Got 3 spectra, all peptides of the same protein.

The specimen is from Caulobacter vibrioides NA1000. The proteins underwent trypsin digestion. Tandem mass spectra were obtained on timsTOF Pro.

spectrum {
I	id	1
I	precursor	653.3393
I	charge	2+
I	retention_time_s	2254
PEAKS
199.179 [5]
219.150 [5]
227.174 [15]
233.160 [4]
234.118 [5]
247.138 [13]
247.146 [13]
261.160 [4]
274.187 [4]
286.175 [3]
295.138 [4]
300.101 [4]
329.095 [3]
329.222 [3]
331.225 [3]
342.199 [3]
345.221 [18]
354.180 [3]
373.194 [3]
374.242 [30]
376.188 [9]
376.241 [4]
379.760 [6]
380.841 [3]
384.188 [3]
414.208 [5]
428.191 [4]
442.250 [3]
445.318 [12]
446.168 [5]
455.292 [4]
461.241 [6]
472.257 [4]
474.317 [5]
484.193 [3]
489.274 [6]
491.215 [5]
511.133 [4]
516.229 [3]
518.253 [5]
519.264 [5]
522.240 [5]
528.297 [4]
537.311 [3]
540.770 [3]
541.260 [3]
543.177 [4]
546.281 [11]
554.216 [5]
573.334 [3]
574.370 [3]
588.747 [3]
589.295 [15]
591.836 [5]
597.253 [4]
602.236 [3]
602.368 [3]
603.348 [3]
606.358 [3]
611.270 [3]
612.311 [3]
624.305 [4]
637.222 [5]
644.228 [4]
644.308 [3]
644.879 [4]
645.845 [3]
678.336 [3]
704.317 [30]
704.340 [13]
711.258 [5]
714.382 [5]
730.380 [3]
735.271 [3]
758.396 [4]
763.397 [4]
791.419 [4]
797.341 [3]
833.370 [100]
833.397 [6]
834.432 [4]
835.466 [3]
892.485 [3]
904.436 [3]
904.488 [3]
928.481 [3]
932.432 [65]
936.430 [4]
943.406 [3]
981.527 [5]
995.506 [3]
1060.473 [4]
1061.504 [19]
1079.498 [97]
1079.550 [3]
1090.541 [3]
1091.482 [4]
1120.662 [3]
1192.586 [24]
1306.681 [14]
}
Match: ILFVEDEDAVR
How sure: firm, 99%
Ion assignments: [(833.370, "y7"), (1079.498, "y9"), (932.432, "y8"), (374.242, "b3"), (704.317, "y6"), (1192.586, "y10"), (1061.504, "y9-H2O"), (345.221, "y3"), (227.174, "b2"), (589.295, "y5"), (247.146, "FV internal"), (376.188, "FVE internal"), (199.179, "a2"), (219.150, "FV-CO internal"), (491.215, "FVED internal"), (274.187, "y2"), (261.160, "LF internal")]

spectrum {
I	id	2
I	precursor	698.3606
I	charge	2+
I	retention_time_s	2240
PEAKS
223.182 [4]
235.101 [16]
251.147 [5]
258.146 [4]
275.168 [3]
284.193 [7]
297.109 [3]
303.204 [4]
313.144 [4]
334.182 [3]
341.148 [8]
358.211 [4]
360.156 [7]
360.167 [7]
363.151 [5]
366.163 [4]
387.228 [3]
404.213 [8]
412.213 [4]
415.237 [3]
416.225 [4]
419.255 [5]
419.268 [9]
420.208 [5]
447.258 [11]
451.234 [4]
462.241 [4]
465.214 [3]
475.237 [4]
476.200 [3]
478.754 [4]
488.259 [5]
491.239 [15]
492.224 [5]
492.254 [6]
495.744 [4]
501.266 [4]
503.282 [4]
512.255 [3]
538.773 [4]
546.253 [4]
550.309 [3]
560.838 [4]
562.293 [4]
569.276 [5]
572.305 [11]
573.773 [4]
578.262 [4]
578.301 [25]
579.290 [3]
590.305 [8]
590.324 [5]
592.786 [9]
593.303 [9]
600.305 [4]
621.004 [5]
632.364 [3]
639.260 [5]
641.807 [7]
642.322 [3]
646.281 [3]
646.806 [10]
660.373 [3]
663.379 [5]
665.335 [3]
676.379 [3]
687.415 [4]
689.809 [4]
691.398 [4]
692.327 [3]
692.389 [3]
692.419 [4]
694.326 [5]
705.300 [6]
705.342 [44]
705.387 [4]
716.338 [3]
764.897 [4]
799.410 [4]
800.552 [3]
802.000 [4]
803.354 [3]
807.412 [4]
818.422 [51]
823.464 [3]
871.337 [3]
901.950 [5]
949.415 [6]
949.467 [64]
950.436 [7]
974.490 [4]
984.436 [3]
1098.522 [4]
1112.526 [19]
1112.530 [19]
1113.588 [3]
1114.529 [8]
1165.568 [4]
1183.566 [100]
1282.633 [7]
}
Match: LVAYMIDVSEQK
How sure: firm, 99%
Ion assignments: [(1183.566, "y10"), (949.467, "y8"), (818.422, "y7"), (705.342, "y6"), (578.301, "b5"), (1112.530, "y9"), (491.239, "y4"), (572.305, "y5-H2O"), (447.258, "b4"), (404.213, "y3"), (590.305, "y5"), (284.193, "b3"), (1282.633, "y11"), (360.156, "MID internal"), (258.146, "y2-NH3"), (475.237, "y8 2+"), (974.490, "b9-H2O"), (1165.568, "y10-H2O"), (550.309, "a5"), (275.168, "y2"), (465.214, "VAYM internal")]

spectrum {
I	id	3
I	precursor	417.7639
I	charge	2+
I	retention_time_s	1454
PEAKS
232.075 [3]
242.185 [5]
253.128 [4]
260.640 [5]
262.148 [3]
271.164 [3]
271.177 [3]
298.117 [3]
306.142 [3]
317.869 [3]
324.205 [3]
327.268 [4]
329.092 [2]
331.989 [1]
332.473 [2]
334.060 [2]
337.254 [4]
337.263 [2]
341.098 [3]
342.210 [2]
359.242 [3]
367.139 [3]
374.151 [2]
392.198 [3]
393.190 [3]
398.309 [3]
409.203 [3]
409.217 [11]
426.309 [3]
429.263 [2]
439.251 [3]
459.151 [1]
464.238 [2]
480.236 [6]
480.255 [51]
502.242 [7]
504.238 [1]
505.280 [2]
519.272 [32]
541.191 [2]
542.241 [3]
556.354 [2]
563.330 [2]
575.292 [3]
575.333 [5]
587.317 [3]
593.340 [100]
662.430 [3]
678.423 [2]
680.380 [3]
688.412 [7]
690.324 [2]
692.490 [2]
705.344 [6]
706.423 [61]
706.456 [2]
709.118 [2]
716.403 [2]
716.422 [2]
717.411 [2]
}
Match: KLLAFSR
How sure: firm, 99%
Ion assignments: [(593.340, "y5"), (706.423, "y6"), (480.255, "y4"), (409.217, "y3"), (688.412, "y6-H2O"), (242.185, "b2"), (575.333, "y5-H2O"), (306.142, "AFS internal"), (262.148, "y2"), (398.309, "a4"), (426.309, "b4"), (392.198, "y3-NH3"), (337.263, "b3-H2O"), (556.354, "b5-NH3")]

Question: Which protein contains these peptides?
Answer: histidine kinase (cckA, A0A0H3C8Q4).

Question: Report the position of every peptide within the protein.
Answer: LVAYMIDVSEQK (287-298), KLLAFSR (368-374), ILFVEDEDAVR (573-583).

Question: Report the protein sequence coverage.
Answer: Out of 691 residues, 30; that is 4%.